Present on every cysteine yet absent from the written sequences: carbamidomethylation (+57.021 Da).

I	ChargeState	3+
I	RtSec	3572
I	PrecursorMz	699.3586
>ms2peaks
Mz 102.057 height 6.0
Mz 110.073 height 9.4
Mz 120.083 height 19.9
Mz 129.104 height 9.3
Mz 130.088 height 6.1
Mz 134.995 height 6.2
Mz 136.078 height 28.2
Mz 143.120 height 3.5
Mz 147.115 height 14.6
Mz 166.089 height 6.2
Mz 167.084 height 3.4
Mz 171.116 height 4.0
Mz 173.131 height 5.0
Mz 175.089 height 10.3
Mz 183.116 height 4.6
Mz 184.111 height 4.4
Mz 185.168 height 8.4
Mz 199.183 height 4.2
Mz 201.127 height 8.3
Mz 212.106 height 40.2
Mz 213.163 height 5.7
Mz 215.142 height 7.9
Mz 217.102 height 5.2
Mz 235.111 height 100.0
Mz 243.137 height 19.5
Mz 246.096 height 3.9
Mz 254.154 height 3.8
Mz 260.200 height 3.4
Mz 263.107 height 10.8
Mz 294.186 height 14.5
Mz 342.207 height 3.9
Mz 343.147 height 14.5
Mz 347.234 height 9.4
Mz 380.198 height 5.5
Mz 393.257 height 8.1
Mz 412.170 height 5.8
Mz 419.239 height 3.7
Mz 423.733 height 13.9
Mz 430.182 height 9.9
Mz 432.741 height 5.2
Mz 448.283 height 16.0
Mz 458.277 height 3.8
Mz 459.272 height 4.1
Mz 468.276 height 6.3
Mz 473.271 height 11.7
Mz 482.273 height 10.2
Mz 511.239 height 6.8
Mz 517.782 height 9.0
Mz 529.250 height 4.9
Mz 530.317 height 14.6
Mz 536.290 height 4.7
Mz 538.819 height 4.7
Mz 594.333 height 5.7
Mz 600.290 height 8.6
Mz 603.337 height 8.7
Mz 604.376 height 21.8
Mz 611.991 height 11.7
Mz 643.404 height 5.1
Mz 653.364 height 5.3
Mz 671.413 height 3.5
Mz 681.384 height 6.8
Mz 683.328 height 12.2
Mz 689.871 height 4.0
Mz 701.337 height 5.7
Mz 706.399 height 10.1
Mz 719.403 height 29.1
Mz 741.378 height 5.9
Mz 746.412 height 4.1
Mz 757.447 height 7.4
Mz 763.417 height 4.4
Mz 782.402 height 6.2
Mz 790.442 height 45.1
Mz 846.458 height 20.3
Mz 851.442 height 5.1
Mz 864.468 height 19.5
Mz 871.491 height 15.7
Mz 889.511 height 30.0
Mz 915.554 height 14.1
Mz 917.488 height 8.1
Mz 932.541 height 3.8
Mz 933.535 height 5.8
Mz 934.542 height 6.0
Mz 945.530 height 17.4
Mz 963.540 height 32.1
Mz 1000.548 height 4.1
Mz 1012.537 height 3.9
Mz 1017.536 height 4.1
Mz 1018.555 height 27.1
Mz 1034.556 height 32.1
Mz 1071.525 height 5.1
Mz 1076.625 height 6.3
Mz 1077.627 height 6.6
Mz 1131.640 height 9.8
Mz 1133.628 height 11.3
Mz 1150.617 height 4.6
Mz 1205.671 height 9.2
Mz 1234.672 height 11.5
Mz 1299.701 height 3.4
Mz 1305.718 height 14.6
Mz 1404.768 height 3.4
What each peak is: 235.11 -> a2, 1034.56 -> y8, 136.08 -> Imm-Y, 120.08 -> Imm-F, 871.49 -> y7, 1305.72 -> y11, 147.12 -> y1, 530.32 -> y4, 294.19 -> y2, 343.15 -> internal PNM, 611.99 -> y16+++, 1234.67 -> y10, 1133.63 -> y9, 263.11 -> b2, 430.18 -> internal PNMS, 110.07 -> Imm-H, 129.10 -> y1-H2O, 517.78 -> y8++, 600.29 -> internal PNMSVA, 393.26 -> y3, 917.49 -> y16++, 757.45 -> y6, 130.09 -> y1-NH3, 653.36 -> y11++, 643.40 -> y5, 529.25 -> internal PNMSV, 746.41 -> y13++, 1017.54 -> y8-NH3
Call: DFPNMSVATVYNNLHVFK (99%)
Mass error: +16.3 ppm
Intensity explained: 38%
Residues whose order the peaks leave open: D1-F2, P3-M5, S6-V7
Looks chimeric with: VLGHEGIGTVIEVADGVTSLK, 3+, precursor 698.73. Ions: 213.16 -> b2, 260.20 -> y2, 347.23 -> y3, 448.28 -> y4, 536.29 -> b5, 604.38 -> y6, 706.40 -> b7, 719.40 -> y7, 763.42 -> b8, 790.44 -> y8, 864.47 -> b9, 889.51 -> y9, 963.54 -> b10, 1018.56 -> y10, 1076.63 -> b11, 1131.64 -> y11, 1205.67 -> b12

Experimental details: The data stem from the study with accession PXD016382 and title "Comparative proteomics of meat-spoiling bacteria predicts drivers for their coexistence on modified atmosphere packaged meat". Conditions of this sample: material: bacterial cells; medium: meat simulation medium; time: exponential growth phase. Protein cleavage by trypsin. Instrument and fragmentation method: Q Exactive HF-X, HCD.